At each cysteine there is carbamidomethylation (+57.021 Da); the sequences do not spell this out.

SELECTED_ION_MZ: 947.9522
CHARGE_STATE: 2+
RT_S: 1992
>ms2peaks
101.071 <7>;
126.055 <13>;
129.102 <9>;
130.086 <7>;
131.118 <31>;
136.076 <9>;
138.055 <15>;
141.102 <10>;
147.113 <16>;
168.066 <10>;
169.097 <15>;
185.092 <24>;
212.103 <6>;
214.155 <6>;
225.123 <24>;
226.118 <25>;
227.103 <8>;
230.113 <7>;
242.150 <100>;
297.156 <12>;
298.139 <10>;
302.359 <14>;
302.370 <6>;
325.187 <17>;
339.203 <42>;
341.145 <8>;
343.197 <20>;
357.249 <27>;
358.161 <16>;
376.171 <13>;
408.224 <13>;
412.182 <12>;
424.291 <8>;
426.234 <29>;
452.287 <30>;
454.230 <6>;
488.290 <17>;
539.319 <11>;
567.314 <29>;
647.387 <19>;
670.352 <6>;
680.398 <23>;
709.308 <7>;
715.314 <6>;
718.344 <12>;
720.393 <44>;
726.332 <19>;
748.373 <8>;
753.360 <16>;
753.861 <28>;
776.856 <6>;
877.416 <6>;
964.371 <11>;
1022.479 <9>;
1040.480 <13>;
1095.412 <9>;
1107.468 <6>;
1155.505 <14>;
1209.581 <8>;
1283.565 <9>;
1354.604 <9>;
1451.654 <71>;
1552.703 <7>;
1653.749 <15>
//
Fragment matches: 101.071 immonium Q, 129.102 y1-H2O+, 130.086 y1-NH3+, 136.076 immonium Y, 141.102 PA-CO internal, 147.113 y1+, 169.097 PA internal, 212.103 QT-H2O internal, 214.155 a2+, 225.123 b2-NH3+, 230.113 QT internal, 242.150 b2+, 297.156 PAQ internal, 325.187 b3-H2O+, 343.197 b3+, 357.249 y3+, 412.182 PAQD internal, 426.234 b4-H2O+, 488.290 y4+, 726.332 y12++, 748.373 y6+, 776.856 y13++, 877.416 y7+, 1040.480 y8+, 1155.505 y9+, 1283.565 y10+, 1354.604 y11+, 1451.654 y12+, 1552.703 y13+, 1653.749 y14+
Sequences that fit:
1. LQTTPAQDYEMEMPIK (confidence 0.99)
Formula: C82H131N19O28S2
Theoretical neutral mass: 1893.8852 Da
Precursor mass error: +2.4 ppm
Explained intensity: 50%
Bond coverage: 12 of 15
From protein: YdgA family protein (I8Y58_002557, A0AAN5R617)
Location: 79-94
Taxon: Legionella pneumophila
Neutral mass: 1893.890 Da

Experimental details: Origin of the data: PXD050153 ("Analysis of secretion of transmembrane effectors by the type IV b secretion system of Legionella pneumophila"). Sample: Legionella pneumophila. The study asks how transmembrane-domain effectors of Legionella pneumophila are secreted by the type IVb (Dot/Icm) secretion system. Bacterial crude membranes were separated on a sucrose density gradient into 12 fractions, and fractions were analysed by in-gel digestion and LC-MS/MS to profile effector localisation. Some inner membrane samples were urea-extracted before analysis. Protein digestion was performed with trypsin. The fragmentation method was HCD, and the measurements were made on Q Exactive.